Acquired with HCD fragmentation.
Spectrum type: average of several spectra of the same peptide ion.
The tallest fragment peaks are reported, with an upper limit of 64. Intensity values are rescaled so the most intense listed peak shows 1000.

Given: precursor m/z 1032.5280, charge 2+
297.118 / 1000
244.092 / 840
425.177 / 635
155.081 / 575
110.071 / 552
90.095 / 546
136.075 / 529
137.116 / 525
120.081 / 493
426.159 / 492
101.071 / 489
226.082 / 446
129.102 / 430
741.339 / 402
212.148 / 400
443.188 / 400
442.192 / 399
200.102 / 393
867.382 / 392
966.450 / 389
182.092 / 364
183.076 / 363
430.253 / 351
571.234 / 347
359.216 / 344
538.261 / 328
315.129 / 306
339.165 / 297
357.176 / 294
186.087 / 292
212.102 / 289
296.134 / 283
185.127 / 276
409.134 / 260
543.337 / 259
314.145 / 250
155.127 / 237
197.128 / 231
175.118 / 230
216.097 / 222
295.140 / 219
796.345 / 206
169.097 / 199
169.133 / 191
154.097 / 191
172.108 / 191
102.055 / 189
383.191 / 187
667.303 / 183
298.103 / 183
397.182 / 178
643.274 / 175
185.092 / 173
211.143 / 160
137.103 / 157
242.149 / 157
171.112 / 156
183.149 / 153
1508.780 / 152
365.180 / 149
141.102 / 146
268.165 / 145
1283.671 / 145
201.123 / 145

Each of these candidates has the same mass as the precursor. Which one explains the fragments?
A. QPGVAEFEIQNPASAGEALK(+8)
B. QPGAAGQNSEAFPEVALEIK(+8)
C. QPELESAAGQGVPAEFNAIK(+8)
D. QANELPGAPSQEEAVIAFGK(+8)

Result: D, QANELPGAPSQEEAVIAFGK(+8).

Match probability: 99%
Peaks accounted for: {"101.071": "a1", "102.055": "immonium E", "120.081": "immonium F", "137.116": "y1-H2O", "155.127": "y1", "172.108": "a2", "182.092": "b2-H2O", "183.076": "b2-NH3", "200.102": "b2", "212.148": "y2", "268.165": "internal-LPG", "296.134": "b3-H2O", "297.118": "b3-NH3", "314.145": "b3", "315.129": "internal-ANE", "339.165": "internal-NEL-H2O", "357.176": "internal-NEL", "359.216": "y3", "425.177": "b4-H2O", "426.159": "b4-NH3", "430.253": "y4", "442.192": "internal-PSQE", "443.188": "b4", "538.261": "b5-H2O", "543.337": "y5", "571.234": "internal-PSQEE", "1283.671": "y12", "1508.780": "y15"}